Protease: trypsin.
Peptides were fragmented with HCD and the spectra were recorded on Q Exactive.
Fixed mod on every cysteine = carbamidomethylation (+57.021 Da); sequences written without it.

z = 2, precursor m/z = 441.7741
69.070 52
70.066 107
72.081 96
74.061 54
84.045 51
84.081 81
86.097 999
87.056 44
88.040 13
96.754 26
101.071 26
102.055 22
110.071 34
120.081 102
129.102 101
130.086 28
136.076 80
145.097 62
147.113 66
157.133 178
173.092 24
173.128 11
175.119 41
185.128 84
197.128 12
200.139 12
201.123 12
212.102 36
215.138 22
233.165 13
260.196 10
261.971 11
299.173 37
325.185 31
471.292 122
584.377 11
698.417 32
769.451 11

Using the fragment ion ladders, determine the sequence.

For the precursor at m/z 441.7741 in charge state 2+, the neutral mass is 881.534 Da.

The y ladder begins at 19.018 (water plus a proton) and is read from the C-terminus:
y1 147.113: +128.095 = K
y2 260.196: +113.083 = L/I
y4 471.292: +211.096 = a gap, perhaps N + P
y5 584.377: +113.085 = L/I
y6 698.417: +114.040 = N
y7 769.451: +71.034 = A
MH+ minus the last y ion: 113.09 = L/I

From a start of one proton (1.007), the b ions read from the N-terminal end:
b2 185.128: +184.121 = a gap, perhaps A + L/I
b3 299.173: +114.045 = N

Partial sequence: LANL{211.096}LK. L = Leu or Ile.

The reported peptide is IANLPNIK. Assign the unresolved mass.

211.096 Da is PN, whose residues add up to 211.096.
The whole peptide comes to 881.533 Da, against 881.534 measured.

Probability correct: 99%
Annotated peaks: 147.113 (y1 +K), 260.196 (y2 +I), 471.292 (y4 +PN), 584.377 (y5 +L), 698.417 (y6 +N), 769.451 (y7 +A), 185.128 (b2 +IA), 299.173 (b3 +N), 129.102 (y1-H2O), 130.086 (y1-NH3), 157.133 (a2), 212.102 (PN internal), 325.185 (NLP internal), 70.066 (imm(P)), 84.081 (imm(K-NH3)), 86.097 (imm(L/I)), 87.056 (imm(N))